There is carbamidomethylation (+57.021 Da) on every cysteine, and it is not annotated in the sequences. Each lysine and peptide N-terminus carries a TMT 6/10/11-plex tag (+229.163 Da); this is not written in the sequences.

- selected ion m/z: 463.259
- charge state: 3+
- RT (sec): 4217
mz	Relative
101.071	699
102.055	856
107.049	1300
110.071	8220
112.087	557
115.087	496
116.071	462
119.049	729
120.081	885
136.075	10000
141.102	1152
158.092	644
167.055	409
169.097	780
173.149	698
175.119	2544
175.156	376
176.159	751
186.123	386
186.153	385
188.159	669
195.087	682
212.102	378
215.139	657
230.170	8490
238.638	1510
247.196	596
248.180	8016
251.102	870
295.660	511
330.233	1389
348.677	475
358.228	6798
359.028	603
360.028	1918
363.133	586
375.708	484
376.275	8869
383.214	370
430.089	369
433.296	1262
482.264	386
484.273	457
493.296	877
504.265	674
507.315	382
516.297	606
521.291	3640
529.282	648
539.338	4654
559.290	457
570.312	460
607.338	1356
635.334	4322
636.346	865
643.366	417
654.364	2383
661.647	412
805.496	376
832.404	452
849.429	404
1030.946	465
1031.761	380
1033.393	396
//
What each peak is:
376.275  y(1) +K
539.338  y(2) +Y
654.364  y(3) +D
358.228  b(1) +Q
521.291  b(2) +Y
635.334  b(3) +N
849.429  b(5) +VD
504.265  b(2)-NH3
832.404  b(5)-NH3
330.233  a(1)
493.296  a(2)
607.338  a(3)
101.071  immonium Q
136.075  immonium Y
230.170  intact tag
Best candidate: QYNVDYK
Reliability: 0.99
Chemical formula: C58[13C]8H100N12[15N]2O18
Theoretical neutral mass: 1386.7549 Da
Intensity explained: 53%
Source protein: COP9 signalosome complex subunit 4 (Cops4, O88544)
Organism: Mus musculus
Neutral mass: 1386.755 Da
Residues the ladder does not order: none

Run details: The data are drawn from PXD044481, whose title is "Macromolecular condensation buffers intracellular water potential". Taxonomy: Mus musculus. Sample details: material: primary lung fibroblasts; tmt channels: control, hypoosmotic, hyperosmotic, low temperature, high temperature (duplicates) mixed in one run. Proteolysis: trypsin. The instrument in this experiment was Q Exactive; ions were fragmented by HCD.